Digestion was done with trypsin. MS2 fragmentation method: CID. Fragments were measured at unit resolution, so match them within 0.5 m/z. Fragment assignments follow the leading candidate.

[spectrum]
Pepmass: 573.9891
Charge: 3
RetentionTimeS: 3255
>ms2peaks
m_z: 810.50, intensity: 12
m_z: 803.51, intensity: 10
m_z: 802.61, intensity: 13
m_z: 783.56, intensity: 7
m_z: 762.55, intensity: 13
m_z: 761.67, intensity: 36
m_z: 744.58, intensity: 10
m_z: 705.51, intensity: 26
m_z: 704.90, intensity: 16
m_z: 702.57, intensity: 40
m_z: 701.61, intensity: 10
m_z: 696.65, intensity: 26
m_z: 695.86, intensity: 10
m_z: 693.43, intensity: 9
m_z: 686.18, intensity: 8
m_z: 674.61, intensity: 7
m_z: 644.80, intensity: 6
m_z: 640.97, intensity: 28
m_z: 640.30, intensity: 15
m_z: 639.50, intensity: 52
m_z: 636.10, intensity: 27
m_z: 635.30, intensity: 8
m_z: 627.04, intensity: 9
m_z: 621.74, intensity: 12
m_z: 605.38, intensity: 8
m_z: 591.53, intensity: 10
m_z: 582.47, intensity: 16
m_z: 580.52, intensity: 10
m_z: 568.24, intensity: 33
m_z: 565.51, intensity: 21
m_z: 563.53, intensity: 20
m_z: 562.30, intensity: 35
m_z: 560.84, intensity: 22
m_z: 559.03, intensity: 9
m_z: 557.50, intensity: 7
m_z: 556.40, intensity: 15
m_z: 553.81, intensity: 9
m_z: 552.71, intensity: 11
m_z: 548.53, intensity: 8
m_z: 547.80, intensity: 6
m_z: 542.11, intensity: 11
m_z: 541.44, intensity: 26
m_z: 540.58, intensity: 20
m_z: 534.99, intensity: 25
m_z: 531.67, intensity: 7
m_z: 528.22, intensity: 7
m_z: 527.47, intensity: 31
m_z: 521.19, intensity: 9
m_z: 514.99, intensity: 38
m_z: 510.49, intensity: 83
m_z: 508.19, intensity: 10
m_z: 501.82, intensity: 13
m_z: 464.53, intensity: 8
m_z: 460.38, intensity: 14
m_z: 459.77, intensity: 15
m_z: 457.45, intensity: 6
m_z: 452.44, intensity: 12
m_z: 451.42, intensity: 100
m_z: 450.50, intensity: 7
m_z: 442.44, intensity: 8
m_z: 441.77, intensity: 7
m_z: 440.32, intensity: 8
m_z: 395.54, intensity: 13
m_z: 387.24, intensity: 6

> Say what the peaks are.
- 451.42: y1+ +K[TMTpro]
- 582.47: y2+ +M
- 639.50: y3+ +G
- 802.61: y4+ +Y
- 534.99: y6++ +HE
- 591.53: y7++ +L
- 640.97: y8++ +V
- 704.90: y9++ +Q
- 761.67: y10++ +I
- 440.32: b4+
- 395.54: b7++ +VLH
- 459.77: b8++ +E
- 541.44: b9++ +Y
- 568.24: p-H2O+++
- 452.44: y1+ iso1

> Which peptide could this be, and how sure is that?
TPIQVLHEYGMK[TMTpro] (99%)

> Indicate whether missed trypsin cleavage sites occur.
No.

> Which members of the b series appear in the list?
b4, b7, b8 and b9.